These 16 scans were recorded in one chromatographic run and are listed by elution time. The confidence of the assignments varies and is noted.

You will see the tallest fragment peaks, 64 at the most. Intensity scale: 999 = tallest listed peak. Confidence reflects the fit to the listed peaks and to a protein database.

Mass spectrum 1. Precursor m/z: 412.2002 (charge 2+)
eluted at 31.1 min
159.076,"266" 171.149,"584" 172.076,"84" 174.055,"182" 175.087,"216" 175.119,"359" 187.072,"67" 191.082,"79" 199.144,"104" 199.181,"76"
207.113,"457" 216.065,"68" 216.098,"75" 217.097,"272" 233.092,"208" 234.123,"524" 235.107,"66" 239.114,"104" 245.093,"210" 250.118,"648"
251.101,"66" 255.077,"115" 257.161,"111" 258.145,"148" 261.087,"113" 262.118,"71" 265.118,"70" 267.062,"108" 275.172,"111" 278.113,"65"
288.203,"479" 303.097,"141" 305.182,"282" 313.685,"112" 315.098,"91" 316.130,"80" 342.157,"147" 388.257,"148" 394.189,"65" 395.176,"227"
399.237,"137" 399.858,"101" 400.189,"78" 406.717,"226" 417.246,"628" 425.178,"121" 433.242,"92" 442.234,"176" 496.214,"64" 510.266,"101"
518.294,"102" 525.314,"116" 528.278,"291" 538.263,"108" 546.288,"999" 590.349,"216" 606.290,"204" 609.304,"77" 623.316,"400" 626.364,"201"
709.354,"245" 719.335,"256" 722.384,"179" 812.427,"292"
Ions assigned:
- y(1) +R, 175.119
- y(2) +L, 288.203
- y(3) +E, 417.246
- y(4) +E, 546.288
- y(5) +Y, 709.354
- b(3) +GGY, 278.113
- y(3)-H2O, 399.237
- y(4)-H2O, 528.278
- a(3), 250.118
Leading candidate: GGYEELR - 0.90
PTMs: none
Formula: C35H54N10O13
Error: -1.6 ppm
Bond coverage: 5 of 6
Source protein: Endonuclease III domain-containing protein (ENJ61_02855, A0A7C5L290)
Taxon: Aquifex aeolicus

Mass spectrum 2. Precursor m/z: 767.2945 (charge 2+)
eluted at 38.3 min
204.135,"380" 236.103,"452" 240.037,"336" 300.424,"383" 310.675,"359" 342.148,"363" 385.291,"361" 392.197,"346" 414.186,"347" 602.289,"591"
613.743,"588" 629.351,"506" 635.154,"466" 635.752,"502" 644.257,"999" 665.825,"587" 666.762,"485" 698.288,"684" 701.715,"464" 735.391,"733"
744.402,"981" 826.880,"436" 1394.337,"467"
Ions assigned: -
Leading candidate: unassigned

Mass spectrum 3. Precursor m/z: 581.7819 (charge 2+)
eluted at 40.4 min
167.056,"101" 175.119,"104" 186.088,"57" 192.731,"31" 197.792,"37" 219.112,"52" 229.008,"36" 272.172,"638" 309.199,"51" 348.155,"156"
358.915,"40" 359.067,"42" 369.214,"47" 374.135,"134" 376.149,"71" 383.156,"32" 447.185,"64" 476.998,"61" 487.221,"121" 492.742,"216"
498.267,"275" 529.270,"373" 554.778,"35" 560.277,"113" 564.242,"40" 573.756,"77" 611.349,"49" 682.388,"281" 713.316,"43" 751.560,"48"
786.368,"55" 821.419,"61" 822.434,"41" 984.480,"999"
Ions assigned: -
Leading candidate: no peptide assigned

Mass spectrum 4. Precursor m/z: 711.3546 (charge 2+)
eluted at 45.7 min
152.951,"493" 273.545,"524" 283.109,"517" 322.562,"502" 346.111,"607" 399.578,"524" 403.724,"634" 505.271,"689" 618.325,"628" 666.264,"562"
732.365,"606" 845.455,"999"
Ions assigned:
- y(5), 618.325
- y(6) +N, 732.365
- y(7) +L, 845.455
- b(4)-H2O, 283.109
Leading candidate: GEGGYLLNKEGER - 0.85; alternatively something else - 0.15
PTMs: none
Formula: C60H96N18O22
Error: -0.0 ppm
Bond coverage: 3 of 12
Source protein: Succinate dehydrogenase flavoprotein subunit (frdA, O66855)
Taxon: Aquifex aeolicus

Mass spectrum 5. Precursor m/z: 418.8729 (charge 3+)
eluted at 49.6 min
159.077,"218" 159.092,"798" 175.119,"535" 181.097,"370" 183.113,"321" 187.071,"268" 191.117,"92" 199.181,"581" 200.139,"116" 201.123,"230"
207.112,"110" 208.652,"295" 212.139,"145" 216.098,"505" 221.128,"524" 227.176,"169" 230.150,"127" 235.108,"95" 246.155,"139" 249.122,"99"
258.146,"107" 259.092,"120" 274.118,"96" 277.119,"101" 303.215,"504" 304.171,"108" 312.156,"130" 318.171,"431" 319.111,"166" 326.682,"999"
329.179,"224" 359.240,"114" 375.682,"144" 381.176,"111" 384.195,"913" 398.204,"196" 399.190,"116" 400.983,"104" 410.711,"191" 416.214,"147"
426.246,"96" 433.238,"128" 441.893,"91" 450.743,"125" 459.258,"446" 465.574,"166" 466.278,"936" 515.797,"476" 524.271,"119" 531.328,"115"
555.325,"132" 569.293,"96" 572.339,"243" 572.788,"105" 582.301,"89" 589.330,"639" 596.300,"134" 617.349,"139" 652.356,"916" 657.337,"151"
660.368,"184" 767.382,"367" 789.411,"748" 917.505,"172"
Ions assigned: -
Leading candidate: unidentified

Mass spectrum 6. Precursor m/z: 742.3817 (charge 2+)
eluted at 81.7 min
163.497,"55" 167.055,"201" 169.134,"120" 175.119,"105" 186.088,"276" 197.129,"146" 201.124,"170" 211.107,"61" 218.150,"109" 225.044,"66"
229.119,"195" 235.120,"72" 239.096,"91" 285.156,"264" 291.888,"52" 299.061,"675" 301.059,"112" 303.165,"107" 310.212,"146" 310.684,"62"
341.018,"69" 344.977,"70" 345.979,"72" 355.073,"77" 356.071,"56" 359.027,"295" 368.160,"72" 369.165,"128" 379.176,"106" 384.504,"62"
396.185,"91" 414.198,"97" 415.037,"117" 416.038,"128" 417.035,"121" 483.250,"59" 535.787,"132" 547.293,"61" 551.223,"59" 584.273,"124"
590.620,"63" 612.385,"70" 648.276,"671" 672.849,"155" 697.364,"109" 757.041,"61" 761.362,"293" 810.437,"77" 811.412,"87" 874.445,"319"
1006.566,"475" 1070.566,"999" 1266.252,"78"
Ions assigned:
- y(1) +R, 175.119
- y(3) +M[+15.9949]G, 379.176
- y(5) +GD, 551.223
- y(6) +P, 648.276
- y(7) +I, 761.362
- y(8) +I, 874.445
- y(10) +PV, 1070.566
- y(10)++, 535.787
- b(2) +EV, 229.119
- b(4) +GQ, 414.198
- y(7)-CH4SO, 697.364
- y(10)-CH4SO, 1006.566
- b(2)-H2O, 211.107
- b(4)-H2O, 396.185
- a(2), 201.124
- internal-VGQ, 285.156
- internal-PVI, 310.212
Leading candidate: EVGQPVIIPGDM[+15.9949]GR - 0.90
PTMs: oxidation on M12
Formula: C63H106N18O21S
Error: -0.8 ppm
Bond coverage: 8 of 13

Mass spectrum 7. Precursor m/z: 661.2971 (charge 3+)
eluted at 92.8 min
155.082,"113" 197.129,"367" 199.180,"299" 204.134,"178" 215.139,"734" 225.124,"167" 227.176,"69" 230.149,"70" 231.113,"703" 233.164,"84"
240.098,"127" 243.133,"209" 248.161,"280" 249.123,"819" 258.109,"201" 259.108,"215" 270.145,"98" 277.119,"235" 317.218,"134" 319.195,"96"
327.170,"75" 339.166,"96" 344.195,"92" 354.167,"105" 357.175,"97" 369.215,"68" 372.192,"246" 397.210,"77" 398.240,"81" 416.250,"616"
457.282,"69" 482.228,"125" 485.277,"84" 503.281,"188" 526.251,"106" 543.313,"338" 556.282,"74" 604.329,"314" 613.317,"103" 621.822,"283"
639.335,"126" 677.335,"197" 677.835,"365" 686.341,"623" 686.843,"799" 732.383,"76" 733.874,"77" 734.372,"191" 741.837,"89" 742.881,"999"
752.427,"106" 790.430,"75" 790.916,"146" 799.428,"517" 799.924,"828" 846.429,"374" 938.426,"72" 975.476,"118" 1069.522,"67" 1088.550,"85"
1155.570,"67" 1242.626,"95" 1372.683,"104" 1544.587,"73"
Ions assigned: -
Leading candidate: unassigned

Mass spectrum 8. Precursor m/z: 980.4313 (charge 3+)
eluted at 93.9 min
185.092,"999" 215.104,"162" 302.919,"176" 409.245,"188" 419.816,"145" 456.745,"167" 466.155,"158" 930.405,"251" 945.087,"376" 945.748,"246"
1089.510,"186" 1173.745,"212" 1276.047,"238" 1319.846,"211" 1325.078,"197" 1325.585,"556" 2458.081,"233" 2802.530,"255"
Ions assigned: -
Leading candidate: no peptide assigned

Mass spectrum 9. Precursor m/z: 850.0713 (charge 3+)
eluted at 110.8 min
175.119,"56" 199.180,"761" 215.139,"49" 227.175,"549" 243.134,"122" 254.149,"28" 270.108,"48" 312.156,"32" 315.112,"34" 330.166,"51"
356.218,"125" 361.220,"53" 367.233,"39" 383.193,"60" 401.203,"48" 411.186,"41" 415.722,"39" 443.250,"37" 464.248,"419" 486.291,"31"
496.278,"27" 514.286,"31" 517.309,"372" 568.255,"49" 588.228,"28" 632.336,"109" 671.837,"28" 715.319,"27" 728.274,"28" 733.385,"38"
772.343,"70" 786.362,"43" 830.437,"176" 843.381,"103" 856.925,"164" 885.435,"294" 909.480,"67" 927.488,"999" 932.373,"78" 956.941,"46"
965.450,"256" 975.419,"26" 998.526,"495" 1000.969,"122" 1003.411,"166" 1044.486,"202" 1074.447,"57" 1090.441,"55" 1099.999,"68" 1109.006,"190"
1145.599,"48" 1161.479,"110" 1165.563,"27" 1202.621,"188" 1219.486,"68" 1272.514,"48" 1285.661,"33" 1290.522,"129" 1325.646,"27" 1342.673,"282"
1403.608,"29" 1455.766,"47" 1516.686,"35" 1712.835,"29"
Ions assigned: -
Leading candidate: no confident match

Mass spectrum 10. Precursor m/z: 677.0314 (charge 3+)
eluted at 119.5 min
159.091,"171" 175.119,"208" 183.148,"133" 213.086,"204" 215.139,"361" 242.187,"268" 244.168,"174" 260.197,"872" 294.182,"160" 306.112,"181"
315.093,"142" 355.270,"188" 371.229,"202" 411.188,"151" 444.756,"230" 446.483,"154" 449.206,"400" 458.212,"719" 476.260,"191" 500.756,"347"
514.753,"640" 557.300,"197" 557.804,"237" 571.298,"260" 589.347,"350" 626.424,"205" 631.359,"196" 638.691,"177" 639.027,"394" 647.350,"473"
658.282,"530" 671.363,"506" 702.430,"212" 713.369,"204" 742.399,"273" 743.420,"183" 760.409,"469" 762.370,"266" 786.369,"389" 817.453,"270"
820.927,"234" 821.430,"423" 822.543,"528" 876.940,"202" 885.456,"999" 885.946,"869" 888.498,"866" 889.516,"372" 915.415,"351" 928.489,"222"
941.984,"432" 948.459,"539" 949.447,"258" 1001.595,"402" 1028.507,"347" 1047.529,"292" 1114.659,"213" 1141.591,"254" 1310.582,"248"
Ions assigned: -
Leading candidate: no peptide assigned

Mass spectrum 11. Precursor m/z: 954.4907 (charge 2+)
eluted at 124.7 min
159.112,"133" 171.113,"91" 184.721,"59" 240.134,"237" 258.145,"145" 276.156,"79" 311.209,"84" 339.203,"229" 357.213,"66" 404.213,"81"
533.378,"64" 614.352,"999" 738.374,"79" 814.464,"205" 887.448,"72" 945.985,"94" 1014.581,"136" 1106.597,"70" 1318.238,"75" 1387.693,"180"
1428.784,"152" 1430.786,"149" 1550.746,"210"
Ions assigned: -
Leading candidate: not identified
A peptide near this m/z would explain some peaks: AVSVYDEESLSIPLQEK (2+, m/z 953.99): b(2) 171.113, b(3) 258.145, y(2) 276.156, b(4) 357.213, y(3) 404.213, y(5) 614.352, y(7) 814.464, y(9) 1014.581, y(12) 1387.693

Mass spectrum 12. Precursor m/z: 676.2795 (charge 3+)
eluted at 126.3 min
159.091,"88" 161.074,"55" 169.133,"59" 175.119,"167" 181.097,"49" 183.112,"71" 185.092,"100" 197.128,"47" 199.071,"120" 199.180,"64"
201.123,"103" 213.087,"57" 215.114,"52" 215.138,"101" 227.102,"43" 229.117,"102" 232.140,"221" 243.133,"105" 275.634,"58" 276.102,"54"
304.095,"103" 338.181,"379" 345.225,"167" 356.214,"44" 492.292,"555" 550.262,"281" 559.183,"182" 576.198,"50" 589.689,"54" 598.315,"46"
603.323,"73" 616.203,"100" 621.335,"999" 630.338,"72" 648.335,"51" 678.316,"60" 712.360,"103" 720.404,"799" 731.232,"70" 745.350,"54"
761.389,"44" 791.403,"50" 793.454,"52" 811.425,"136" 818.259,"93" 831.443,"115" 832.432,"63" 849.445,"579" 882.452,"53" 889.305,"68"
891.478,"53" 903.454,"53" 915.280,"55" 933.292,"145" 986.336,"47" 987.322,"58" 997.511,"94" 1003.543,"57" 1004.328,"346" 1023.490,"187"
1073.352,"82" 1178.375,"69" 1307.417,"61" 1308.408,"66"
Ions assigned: -
Leading candidate: unidentified

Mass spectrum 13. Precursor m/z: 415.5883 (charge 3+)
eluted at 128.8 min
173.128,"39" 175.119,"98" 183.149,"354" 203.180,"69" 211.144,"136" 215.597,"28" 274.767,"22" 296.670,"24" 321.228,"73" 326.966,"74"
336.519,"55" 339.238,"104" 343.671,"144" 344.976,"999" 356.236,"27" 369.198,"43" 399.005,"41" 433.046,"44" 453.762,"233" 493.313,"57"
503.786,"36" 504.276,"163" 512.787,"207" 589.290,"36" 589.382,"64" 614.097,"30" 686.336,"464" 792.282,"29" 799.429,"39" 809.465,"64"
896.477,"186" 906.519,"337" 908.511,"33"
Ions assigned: -
Leading candidate: unidentified

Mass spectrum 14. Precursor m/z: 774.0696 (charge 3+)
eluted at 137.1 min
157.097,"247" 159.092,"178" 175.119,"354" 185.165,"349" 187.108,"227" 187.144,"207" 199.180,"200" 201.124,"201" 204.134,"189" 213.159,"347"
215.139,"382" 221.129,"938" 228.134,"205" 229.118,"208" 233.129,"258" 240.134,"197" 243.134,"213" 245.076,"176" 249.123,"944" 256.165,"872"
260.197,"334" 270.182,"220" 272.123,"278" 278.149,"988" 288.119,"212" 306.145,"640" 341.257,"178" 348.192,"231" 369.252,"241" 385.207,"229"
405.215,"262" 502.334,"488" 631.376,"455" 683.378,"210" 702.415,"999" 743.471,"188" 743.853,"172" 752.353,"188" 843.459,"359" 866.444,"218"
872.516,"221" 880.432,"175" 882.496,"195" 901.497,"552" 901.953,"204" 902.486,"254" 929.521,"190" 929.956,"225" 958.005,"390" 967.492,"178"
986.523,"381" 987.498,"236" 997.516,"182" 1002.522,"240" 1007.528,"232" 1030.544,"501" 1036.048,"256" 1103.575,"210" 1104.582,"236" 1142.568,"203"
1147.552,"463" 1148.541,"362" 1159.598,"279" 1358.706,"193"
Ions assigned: -
Leading candidate: unassigned

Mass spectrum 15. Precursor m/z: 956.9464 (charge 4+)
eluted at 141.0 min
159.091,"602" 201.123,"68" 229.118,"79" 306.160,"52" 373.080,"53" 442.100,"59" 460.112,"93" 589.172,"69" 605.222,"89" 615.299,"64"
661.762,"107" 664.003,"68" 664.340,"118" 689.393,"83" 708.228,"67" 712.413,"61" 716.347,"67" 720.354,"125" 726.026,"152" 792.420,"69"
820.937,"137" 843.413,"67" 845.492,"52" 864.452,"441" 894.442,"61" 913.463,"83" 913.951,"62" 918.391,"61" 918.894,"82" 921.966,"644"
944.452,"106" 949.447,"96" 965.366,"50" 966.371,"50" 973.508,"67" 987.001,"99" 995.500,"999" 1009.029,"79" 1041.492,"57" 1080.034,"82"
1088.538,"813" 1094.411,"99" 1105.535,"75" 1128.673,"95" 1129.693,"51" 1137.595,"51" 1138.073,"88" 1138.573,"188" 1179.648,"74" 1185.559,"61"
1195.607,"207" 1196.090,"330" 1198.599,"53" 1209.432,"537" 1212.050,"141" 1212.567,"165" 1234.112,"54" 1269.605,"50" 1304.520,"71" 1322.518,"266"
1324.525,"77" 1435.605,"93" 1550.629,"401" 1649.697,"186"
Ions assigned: -
Leading candidate: no confident match

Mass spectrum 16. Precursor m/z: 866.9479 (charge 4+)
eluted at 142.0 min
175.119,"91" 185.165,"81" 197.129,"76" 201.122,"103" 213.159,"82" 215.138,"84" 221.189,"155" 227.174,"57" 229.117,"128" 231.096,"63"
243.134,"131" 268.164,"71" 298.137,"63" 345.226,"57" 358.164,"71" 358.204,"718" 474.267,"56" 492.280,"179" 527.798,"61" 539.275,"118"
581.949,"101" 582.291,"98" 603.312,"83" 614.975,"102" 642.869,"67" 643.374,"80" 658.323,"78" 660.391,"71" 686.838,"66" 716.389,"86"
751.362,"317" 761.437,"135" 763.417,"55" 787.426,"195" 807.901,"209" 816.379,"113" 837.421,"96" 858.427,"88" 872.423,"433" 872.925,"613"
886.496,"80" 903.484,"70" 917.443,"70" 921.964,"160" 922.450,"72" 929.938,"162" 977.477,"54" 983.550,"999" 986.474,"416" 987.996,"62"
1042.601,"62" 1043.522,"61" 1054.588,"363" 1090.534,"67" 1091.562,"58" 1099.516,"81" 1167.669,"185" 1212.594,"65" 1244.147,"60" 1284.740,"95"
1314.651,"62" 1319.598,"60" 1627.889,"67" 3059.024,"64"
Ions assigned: -
Leading candidate: no reliable match

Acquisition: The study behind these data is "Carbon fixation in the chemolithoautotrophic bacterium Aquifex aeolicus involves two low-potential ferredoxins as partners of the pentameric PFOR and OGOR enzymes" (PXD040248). Taxonomy: Aquifex aeolicus. The sample: strain: VF5; material: cells; medium: SME mineral medium with H2/CO2 and thiosulfate; time: late exponential phase; extract: soluble fraction. Protein digestion was performed with trypsin. Instrument used: Q Exactive. Fragmentation used: HCD.